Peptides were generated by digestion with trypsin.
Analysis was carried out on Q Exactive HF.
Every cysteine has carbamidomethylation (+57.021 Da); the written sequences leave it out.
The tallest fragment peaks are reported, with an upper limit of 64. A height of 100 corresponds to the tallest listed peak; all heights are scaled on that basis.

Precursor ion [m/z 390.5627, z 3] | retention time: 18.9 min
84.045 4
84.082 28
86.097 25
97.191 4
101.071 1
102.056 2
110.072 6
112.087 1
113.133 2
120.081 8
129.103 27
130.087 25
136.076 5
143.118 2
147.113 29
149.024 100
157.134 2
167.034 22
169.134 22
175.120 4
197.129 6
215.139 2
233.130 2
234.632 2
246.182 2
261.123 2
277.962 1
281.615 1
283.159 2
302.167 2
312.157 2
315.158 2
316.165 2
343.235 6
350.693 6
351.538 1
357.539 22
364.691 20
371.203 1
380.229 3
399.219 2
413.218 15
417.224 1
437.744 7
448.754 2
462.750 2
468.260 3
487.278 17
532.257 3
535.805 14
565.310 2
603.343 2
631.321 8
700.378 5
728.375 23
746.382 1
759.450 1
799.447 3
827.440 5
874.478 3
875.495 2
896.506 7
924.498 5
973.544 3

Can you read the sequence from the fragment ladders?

A precursor at m/z 390.5627 with charge 3+ means a neutral mass of 1168.666 Da.

Here is the y series, read from the C-terminus and starting from water plus a proton (19.018):
y1 147.113: +128.095 = K
y2 246.182: +99.069 = V
y3 343.235: +97.053 = P
y5 603.343: +260.108 = a gap consistent with L/I + M(+15.99), or P + Y
y6 759.450: +156.107 = R
y7 874.478: +115.028 = D
y8 973.544: +99.066 = V
Final y -> MH+: 196.13 = a gap consistent with P + V

Here is the b series, read from the N-terminus and starting from a proton (1.007):
b2 197.129: +196.122 = a gap consistent with P + V
b(n) 827.440: +630.311 = an unresolved gap
b(n) 924.498: +97.058 = P
Beyond the last b ion, up to the whole peptide (MH+, less water): 227.16 = a gap consistent with K + V

Partial sequence: (196.122 Da)VDR(260.108 Da)PVK.

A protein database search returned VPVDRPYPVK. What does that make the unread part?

196.122: VP, 196.121 by calculation
260.108: PY, 260.116 by calculation
Peptide mass: 1168.660 Da (calculated).

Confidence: confident
Fragment annotation: y(1) at 147.113 | y(2) at 246.182 | y(3) at 343.235 | y(5) at 603.343 | y(6) at 759.450 | y(6)++ at 380.229 | y(7) at 874.478 | y(7)++ at 437.744 | y(8) at 973.544 | y(8)++ at 487.278 | y(9)++ at 535.805 | y(9)+++ at 357.539 | b(2) at 197.129 | b(7) at 827.440 | b(8) at 924.498 | b(8)++ at 462.750 | y(1)-H2O at 129.103 | y(1)-NH3 at 130.087 | a(2) at 169.134 | a(7) at 799.447 | a(8) at 896.506 | int(PVD) at 312.157 | int(VDR) at 371.203 | int(RPY) at 417.224 | int(PVDR) at 468.260 | int(PVDRP) at 565.310 | int(PVDRPY) at 728.375 | Imm-K-NH3 at 84.082 | Imm-R-NH3 at 112.087 | Imm-Y at 136.076